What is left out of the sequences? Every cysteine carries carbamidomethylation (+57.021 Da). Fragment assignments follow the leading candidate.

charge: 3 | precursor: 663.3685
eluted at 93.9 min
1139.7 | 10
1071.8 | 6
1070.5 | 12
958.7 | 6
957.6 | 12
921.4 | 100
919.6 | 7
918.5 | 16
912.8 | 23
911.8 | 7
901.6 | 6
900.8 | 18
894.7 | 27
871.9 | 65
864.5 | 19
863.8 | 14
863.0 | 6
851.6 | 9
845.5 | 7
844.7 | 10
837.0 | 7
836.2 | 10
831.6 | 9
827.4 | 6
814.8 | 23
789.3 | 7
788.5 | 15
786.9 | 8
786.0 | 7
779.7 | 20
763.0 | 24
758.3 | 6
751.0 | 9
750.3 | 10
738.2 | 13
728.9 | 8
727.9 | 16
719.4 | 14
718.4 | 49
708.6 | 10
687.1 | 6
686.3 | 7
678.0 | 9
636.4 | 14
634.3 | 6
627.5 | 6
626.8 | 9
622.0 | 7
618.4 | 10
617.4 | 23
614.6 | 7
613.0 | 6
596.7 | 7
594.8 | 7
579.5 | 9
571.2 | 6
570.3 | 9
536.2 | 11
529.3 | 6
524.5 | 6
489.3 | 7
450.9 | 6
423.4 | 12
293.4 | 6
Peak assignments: 489.3 [y5]; 536.2 [b10^2]; 570.3 [b11-H2O^2]; 579.5 [b11^2]; 617.4 [y6]; 618.4 [y6 M+1]; 636.4 [b12^2]; 718.4 [y7]; 719.4 [y7 M+1]; 738.2 [y14^2]; 786.0 [b15^2]; 788.5 [y15^2]; 814.8 [b16^2]; 827.4 [b8-NH3]; 831.6 [y8]; 836.2 [y16-H2O^2]; 871.9 [b17^2]; 918.5 [y9]; 919.6 [y9 M+1]; 921.4 [b18^2]; 957.6 [b9]; 958.7 [b9 M+1]; 1070.5 [b10]
What it could be:
#1 GIEITSDKLLSLTKAGNVE (0.98)
PTMs: none
Elemental formula: C86H150N22O31
Calculated monoisotopic mass: 1987.0837 Da
Precursor mass error: -0.0 ppm
Bond coverage: 12 of 18
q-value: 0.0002
Protein's organism: Schizosaccharomyces pombe
Observed mass: 1987.084 Da

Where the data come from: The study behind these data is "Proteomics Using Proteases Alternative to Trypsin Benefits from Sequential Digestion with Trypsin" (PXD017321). Sample: Schizosaccharomyces pombe OY26. Recorded for this sample: strain: oy26; material: whole cell lysate; extract: in-gel digest with GluC. Peptides were produced with Glu-C as the protease. How were the spectra acquired? On LTQ Orbitrap Elite, using CID. MS2 resolution: low (0.5 m/z tolerance).